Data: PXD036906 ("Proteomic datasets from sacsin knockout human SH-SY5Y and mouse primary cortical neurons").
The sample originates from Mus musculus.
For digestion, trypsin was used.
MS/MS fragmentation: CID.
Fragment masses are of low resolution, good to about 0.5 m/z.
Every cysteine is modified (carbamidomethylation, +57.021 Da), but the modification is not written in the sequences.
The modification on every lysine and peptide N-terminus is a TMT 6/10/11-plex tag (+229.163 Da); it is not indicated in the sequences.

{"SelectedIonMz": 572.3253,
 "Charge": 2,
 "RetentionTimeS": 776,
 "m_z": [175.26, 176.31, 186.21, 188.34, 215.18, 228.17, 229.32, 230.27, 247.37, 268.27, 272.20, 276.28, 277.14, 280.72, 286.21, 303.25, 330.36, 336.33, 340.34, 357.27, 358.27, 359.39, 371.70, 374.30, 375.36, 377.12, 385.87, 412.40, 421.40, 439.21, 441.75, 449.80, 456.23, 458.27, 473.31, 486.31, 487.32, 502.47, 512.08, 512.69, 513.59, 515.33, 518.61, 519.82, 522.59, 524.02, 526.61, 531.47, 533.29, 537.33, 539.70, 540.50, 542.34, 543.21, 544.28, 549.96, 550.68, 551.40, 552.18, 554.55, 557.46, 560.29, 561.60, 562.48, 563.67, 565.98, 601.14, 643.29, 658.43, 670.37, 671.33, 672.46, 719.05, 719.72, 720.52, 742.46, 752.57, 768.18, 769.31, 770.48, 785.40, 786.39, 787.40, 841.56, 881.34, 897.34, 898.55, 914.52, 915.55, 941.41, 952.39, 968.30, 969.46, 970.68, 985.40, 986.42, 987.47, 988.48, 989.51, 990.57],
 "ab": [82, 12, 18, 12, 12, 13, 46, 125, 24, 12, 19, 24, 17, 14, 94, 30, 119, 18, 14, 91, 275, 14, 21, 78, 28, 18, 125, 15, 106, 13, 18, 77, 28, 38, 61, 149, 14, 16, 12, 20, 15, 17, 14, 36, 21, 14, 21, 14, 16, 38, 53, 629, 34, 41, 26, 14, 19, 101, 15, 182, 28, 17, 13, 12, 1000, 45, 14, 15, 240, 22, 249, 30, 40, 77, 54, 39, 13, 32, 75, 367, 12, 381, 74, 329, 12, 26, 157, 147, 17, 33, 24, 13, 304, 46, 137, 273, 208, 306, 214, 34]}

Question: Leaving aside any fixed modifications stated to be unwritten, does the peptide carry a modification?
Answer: No modification to report.

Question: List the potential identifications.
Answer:
1. QQGQVAGAR [0.99]

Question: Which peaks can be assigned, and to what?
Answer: y(1) = 175.26, y(3)-NH3 = 286.21, y(3) = 303.25, a(1) = 330.36, y(4)-NH3 = 357.27, b(1) = 358.27, b(1) isotope = 359.39, y(4) = 374.30, y(4) isotope = 375.36, y(5)-NH3 = 456.23, a(2) = 458.27, y(5) = 473.31, b(2) = 486.31, b(2) isotope = 487.32, b(3) = 543.21, precursor-H2O++ = 563.67, y(7) = 658.43, b(4) = 671.33, b(4) isotope = 672.46, a(5) = 742.46, b(5) = 770.48, y(8) = 786.39, y(8) isotope = 787.40, b(6) = 841.56, b(7) = 898.55, b(8) = 969.46